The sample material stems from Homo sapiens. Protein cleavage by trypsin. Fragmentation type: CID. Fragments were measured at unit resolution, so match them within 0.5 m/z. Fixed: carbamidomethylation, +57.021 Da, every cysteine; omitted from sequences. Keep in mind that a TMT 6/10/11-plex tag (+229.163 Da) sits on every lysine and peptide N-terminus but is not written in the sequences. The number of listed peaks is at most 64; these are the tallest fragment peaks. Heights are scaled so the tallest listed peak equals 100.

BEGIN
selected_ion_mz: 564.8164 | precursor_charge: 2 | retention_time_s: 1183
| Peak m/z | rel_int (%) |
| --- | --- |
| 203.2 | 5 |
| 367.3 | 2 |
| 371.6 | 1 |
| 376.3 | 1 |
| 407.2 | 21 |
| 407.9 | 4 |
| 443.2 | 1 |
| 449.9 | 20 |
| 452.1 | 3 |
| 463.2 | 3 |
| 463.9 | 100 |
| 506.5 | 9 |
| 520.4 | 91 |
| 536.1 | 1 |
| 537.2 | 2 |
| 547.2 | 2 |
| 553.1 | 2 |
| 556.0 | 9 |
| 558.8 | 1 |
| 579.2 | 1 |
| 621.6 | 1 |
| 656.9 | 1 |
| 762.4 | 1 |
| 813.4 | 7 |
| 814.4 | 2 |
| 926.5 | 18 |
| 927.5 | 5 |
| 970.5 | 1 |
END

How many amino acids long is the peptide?
8 residues long.

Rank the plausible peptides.
HPDYAILA [0.99]

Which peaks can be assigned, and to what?
mz,ion
463.9,b6(2+)
520.4,b7(2+)
407.2,b5(2+)
926.5,b6
556.0,p-H2O(2+)
813.4,b5
203.2,y2
927.5,b6+i
814.4,b5+i
367.3,b1

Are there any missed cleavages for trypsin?
There are none.

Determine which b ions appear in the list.
b1, b5, b6 and b7.

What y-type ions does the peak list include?
y2.